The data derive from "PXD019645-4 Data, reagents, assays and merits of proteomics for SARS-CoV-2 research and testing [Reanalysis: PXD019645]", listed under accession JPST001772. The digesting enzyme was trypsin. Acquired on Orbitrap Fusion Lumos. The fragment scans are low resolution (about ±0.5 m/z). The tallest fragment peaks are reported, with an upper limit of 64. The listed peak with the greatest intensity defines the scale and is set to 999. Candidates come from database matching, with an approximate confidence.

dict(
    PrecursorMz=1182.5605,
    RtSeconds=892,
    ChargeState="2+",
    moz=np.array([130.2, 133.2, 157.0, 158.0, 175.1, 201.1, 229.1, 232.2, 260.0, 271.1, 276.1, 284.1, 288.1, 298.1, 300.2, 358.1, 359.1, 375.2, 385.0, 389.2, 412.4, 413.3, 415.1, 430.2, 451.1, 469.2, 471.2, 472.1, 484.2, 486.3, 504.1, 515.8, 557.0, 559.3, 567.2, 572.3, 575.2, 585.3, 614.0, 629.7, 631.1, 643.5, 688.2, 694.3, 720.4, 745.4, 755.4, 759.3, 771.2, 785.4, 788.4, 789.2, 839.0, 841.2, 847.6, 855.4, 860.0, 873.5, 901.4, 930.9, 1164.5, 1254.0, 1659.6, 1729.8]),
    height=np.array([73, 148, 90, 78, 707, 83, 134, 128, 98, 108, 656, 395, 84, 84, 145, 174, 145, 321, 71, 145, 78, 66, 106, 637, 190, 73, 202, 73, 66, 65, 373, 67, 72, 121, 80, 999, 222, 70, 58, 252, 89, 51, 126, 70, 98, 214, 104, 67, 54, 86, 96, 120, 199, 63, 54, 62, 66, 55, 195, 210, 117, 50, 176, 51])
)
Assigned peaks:
157.0,y1-H2O
175.1,y1
271.1,y2-NH3
276.1,b2
288.1,y2
358.1,b3-NH3
375.2,b3
430.2,y4
486.3,b4-H2O
504.1,b4
559.3,y5
575.2,b5
629.7,y10++
688.2,b6
694.3,y11++
745.4,y6
771.2,b7-H2O
788.4,y13++
789.2,b7
839.0,y14++
901.4,y7
930.9,y16++
ID: DC[Carbamidomethyl]VEALTTSEDIERWEAALR, very strong
Molecular formula: C99H158N28O37S | Precursor mass error: +0.0 ppm | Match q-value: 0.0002